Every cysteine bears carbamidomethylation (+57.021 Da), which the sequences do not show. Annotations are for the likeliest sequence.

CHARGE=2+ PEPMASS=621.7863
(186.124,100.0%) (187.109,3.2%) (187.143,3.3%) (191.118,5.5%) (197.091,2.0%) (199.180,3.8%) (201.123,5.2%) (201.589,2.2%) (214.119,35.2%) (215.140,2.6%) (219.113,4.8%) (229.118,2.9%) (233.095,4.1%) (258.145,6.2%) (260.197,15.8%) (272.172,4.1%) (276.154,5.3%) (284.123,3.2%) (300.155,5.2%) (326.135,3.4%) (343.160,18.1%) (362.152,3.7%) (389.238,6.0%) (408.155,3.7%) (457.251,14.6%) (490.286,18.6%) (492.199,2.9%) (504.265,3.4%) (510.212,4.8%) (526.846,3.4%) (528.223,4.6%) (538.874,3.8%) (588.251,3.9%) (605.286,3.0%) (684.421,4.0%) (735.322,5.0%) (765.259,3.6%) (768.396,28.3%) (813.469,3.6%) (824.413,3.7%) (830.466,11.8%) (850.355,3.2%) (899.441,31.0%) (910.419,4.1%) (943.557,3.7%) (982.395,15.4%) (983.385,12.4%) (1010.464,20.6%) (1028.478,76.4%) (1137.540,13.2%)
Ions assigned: 276.154 y2 +EK, 389.238 y3 +I, 490.286 y4 +T, 768.396 y6 +FM, 899.441 y7 +M, 1028.478 y8 +E, 214.119 b2 +NV, 343.160 b3 +E, 258.145 y2-H2O, 1010.464 y8-H2O, 197.091 b2-NH3, 326.135 b3-NH3, 186.124 a2, 187.143 internal-TI-CO, 201.123 internal-VE-CO, 215.140 internal-TI, 229.118 internal-VE, 233.095 internal-MT, 408.155 internal-EMF
Interpretation: NVEMFMTIEK via the M+1 peak (probable)
PTMs: none | Monoisotopic mass: 1240.5832 Da | Explained intensity: 68% | Bonds covered: 6 of 9 | Source protein: SWI/SNF complex subunit SMARCC2 (SMARCC2, Q8TAQ2) | Position in protein: 120-129 | Residues whose order the peaks leave open: N1-V2, F5-M6, E9-K10

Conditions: Taxon: Homo sapiens. Conditions of this sample: material: exosomes (extracellular vesicles) from AML blasts; clinical group: acute myeloid leukemia; method: LC-MS/MS, Q Exactive. Protease: trypsin. Peptide fragmentation: HCD.